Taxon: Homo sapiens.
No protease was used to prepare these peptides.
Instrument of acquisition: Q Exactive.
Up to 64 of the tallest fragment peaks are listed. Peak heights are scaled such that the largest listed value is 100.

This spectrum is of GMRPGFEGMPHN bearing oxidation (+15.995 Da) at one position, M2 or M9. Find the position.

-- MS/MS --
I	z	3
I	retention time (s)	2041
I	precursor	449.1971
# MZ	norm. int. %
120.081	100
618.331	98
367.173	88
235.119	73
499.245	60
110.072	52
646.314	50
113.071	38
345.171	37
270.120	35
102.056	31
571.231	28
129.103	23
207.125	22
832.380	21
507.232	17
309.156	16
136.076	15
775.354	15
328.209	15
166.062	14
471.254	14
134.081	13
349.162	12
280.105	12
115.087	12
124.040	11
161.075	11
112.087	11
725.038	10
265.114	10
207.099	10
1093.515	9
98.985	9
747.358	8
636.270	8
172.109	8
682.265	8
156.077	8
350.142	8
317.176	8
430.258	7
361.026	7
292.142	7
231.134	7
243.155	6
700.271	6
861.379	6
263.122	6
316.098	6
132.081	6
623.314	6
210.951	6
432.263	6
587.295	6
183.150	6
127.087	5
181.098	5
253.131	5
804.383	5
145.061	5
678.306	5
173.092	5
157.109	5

The modification is located at M9, i.e. GMRPGFEGM[Oxidation]PHN. Supporting ion data: b3 at 345.171, b5 at 499.245 and b6 at 646.314. Fit: M9, not M2.

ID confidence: firm, 99%
Peak annotations: immonium E 102.06; immonium H 110.07; immonium R-NH3 112.09; immonium F 120.08; a2 161.08; b3²⁺ 173.09; int PH-CO 207.13; int PH 235.12; y2 270.12; a3 317.18; b3 345.17; y3-H2O 349.16; y3 367.17; a5 471.25; b5 499.25; y5-CH4SO 507.23; y5 571.23; y11-NH3²⁺ 636.27; b6 646.31; y6-H2O 682.27; y6 700.27; a7 747.36; b7 775.35; a8 804.38; b8 832.38; y10-CH4SO 1093.52